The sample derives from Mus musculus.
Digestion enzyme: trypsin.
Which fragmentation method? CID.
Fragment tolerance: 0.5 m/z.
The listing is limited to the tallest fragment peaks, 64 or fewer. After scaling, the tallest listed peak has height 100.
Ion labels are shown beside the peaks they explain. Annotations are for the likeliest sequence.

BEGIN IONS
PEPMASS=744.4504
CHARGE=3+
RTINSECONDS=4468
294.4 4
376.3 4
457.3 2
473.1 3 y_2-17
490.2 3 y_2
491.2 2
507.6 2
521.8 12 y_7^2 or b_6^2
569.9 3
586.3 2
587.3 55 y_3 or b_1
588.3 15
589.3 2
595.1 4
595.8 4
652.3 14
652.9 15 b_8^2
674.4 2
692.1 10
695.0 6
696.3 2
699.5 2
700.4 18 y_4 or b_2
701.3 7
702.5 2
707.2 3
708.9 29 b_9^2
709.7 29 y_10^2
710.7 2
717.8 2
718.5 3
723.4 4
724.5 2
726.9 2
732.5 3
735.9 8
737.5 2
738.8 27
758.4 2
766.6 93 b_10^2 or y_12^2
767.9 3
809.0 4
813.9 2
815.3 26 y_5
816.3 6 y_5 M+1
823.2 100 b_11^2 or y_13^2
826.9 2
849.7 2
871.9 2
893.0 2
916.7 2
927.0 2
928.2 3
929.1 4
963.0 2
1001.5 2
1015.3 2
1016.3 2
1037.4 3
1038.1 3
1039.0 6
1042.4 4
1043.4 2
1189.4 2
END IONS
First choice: (+229.16)-K(+229.16)LGGVEFNIDLPNK(+229.16)
Estimated confidence: almost certain, 99%
PTMs: a TMT 6/10/11-plex tag on the N-terminus, a TMT 6/10/11-plex tag on K1 and a TMT 6/10/11-plex tag on K14
Chemical formula: C94[13C]12H174N21[15N]3O27
Theoretical neutral mass: 2230.3294 Da
Precursor error: -0.0 ppm
Matched intensity: 66%
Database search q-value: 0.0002
Source protein: Copper transport protein ATOX1 (Atox1, O08997)
Position in protein: 25-38
Measured neutral mass: 2230.329 Da